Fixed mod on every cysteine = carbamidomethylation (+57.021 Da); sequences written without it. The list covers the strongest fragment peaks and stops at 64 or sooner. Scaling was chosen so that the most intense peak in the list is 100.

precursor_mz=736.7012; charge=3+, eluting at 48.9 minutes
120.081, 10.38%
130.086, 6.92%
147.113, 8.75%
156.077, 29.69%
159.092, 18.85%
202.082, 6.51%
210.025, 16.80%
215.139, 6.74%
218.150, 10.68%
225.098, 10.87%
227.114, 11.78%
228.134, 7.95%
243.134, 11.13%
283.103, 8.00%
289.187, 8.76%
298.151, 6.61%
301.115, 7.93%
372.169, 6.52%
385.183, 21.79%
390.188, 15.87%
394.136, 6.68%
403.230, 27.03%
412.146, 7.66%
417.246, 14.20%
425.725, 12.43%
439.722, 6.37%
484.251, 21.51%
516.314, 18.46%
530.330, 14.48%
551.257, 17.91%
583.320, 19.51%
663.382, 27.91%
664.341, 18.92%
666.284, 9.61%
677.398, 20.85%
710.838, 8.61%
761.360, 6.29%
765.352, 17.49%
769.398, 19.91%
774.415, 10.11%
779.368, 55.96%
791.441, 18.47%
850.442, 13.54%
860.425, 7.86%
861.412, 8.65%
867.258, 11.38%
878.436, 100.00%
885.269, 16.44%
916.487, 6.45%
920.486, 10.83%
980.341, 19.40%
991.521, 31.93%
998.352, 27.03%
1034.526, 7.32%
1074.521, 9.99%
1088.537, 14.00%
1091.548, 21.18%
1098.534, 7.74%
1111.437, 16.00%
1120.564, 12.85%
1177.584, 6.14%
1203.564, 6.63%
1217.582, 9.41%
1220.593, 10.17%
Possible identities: unidentified
Precursor neutral mass: 2207.082 Da

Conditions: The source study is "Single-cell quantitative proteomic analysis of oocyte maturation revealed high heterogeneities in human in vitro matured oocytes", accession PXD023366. The sample was prepared from Homo sapiens. Conditions of this sample: material: oocyte (single cell); time: metaphase II; treatment: in vivo maturation. The protease here was trypsin. Instrument used: Q Exactive HF. Fragmentation used: HCD.